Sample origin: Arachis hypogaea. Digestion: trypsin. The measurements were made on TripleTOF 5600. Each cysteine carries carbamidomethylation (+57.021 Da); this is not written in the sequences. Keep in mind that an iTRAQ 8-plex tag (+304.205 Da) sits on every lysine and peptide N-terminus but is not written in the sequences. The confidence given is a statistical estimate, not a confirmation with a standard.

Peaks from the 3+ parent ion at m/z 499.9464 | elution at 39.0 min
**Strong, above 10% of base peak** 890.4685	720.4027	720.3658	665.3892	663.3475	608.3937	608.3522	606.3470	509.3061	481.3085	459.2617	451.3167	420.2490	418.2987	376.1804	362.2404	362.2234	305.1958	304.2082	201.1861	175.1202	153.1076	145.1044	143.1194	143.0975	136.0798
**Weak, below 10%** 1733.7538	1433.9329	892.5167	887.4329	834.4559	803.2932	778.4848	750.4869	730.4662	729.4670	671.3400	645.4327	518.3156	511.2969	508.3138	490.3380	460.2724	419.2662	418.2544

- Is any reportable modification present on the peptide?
  No, there is none to report.

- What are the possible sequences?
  {"GFVGLGGFGNIR": 0.99}

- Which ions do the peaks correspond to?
  175.1202 [y(1)]; 362.2404 [b(1)]; 459.2617 [y(4)]; 481.3085 [a(2)]; 509.3061 [b(2)]; 606.3470 [y(5)]; 663.3475 [y(6)]; 665.3892 [b(4)]; 720.3658 [y(7)]; 778.4848 [b(5)]; 890.4685 [y(9)]; 892.5167 [b(7)]

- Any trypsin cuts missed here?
  No missed cleavages.

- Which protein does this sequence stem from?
  CYTH domain-containing protein (Ahy_A01g001287, A0A445EMM1), residues 123 to 134.

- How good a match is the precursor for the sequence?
  The calculated m/z is 499.9542, so the error is -15.5 ppm.

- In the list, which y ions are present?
  y1, y4, y5, y6, y7 and y9.